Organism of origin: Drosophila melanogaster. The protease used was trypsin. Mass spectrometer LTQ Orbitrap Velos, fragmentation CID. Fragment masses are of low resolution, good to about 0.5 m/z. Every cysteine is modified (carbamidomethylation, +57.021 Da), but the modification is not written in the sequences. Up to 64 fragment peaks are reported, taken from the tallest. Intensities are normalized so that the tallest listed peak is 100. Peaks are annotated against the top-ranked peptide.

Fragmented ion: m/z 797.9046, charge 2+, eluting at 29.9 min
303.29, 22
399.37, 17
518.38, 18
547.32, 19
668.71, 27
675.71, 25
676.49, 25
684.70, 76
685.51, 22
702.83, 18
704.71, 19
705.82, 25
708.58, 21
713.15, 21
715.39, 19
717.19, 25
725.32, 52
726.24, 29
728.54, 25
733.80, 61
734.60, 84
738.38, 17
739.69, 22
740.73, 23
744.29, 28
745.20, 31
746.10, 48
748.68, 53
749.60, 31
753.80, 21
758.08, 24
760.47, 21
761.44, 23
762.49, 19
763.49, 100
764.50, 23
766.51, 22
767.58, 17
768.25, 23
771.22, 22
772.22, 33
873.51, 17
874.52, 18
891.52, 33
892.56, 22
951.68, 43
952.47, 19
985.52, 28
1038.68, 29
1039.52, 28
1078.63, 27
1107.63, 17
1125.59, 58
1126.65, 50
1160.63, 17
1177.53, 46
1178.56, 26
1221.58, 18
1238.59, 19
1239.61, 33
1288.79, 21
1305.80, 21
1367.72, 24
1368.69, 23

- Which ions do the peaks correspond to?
  y2 +RK = 303.29, y4 +ED = 547.32, y5 +E = 676.49, y6 +S = 763.49, y7 +Q = 891.52, y8 +F = 1038.68, y9 +S = 1125.59, y10 +L = 1238.59, y11 +E = 1367.72, y11(2+) = 684.70, y12(2+) +K = 748.68, b10 = 1177.53, y7-H2O = 873.51, y7-NH3 = 874.52, y9-H2O = 1107.63, b10-NH3 = 1160.63, y6 iso1 = 764.50, y7 iso1 = 892.56, y9 iso1 = 1126.65, b10 iso1 = 1178.56, y11 iso1 = 1368.69

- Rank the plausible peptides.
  {"VKELSFQSEEDRK": "confident"}

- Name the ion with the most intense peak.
  At m/z 763.49 the ion is y6, which denotes the last 6 residues (SEEDRK), charge 1+.

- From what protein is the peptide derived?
  Myosin heavy chain, muscle (Mhc, P05661), residues 1846 to 1858 (not unique: other genes encoding it, 1).